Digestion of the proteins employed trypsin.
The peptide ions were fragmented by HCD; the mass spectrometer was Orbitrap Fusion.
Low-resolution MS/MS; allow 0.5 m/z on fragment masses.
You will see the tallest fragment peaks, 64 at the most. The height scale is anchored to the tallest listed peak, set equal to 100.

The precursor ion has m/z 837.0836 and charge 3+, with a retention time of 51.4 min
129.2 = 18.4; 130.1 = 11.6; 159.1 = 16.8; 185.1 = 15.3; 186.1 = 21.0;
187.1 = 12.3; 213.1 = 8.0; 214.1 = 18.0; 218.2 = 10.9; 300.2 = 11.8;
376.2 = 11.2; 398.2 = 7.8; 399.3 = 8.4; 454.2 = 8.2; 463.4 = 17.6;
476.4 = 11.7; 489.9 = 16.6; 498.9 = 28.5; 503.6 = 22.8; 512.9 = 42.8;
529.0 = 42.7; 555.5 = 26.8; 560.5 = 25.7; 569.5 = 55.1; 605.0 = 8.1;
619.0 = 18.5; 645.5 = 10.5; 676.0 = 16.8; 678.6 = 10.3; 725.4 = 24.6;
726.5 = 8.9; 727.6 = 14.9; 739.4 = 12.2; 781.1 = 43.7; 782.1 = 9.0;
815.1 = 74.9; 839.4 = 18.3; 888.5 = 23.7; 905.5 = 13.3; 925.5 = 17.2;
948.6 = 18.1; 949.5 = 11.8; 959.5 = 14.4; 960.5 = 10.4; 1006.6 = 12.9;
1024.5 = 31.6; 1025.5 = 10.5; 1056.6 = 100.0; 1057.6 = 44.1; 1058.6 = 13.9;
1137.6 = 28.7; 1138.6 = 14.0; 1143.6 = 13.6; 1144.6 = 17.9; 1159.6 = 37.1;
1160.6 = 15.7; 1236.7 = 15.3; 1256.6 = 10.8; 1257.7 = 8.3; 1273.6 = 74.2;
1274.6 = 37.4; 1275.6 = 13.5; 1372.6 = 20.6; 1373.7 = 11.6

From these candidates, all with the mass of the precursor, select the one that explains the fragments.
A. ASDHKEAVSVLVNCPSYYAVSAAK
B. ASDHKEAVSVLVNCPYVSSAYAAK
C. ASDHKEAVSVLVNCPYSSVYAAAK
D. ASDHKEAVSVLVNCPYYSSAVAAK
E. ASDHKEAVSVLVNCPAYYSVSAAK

Choice E, ASDHKEAVSVLVNCPAYYSVSAAK. Tally of matched b and y ions: 20 for A, 19 for B, 19 for C, 20 for D and 22 for E.

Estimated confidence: 99%
Identified fragments: 1056.6 is y10; 1273.6 is y12; 569.5 is b11²⁺; 1057.6 is y10 13C; 512.9 is b10²⁺; 529.0 is y10²⁺; 1274.6 is y12 13C; 1159.6 is y11; 1024.5 is b10; 1137.6 is b11; 725.4 is y7; 888.5 is y8; 1372.6 is y13; 619.0 is b12²⁺; 129.2 is y1-H2O; 463.4 is b9²⁺; 925.5 is b9; 159.1 is b2; 676.0 is b13²⁺; 1160.6 is y11 13C; 1236.7 is b12; 727.6 is b14²⁺; 959.5 is y9; 1138.6 is b11 13C; 1006.6 is b10-H2O; 739.4 is b7; 1373.7 is y13 13C; 376.2 is y4; 218.2 is y2; 1256.6 is y12-NH3; 1025.5 is b10 13C; 960.5 is y9 13C; 726.5 is y7 13C; 1257.7 is y12-NH3 13C